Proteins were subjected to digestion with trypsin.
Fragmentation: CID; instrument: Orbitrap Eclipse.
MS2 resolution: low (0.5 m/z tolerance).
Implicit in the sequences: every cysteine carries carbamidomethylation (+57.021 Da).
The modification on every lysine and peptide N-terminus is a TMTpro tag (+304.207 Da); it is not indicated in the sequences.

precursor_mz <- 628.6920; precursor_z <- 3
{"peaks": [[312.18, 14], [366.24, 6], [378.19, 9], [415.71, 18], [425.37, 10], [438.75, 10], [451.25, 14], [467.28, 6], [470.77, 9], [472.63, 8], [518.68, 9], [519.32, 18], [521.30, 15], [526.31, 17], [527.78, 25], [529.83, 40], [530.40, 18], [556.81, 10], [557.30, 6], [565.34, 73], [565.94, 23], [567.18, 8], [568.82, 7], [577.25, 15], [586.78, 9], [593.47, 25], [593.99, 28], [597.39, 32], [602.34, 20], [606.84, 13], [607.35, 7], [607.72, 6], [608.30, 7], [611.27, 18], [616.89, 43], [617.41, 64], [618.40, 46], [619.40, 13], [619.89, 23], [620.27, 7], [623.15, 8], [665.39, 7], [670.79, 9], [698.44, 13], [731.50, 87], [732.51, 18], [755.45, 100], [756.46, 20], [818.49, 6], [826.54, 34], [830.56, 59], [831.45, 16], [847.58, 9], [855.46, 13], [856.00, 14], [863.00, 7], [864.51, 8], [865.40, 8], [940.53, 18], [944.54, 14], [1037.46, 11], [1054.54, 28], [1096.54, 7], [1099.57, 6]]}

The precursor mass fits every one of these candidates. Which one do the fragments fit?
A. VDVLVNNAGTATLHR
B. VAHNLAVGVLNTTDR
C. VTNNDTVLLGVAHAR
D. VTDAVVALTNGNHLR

Result: A, VDVLVNNAGTATLHR. Matched b and y ion counts: 19 for A, 2 for B, 3 for C and 4 for D.

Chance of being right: 0.99
Matched peaks: 312.18: y(2); 366.24: b(4)^2+; 378.19: y(7)^2+; 425.37: y(3); 470.77: y(9)^2+; 519.32: b(2); 526.31: y(4); 527.78: y(10)^2+; 529.83: b(7)^2+; 565.34: b(8)^2+; 577.25: y(11)^2+; 593.99: b(9)^2+; 597.39: y(5); 698.44: y(6); 731.50: b(4); 732.51: b(4) 13C; 755.45: y(7); 756.46: y(7) 13C; 826.54: y(8); 830.56: b(5); 831.45: b(5) 13C; 855.46: b(14)^2+; 940.53: y(9); 944.54: b(6); 1054.54: y(10)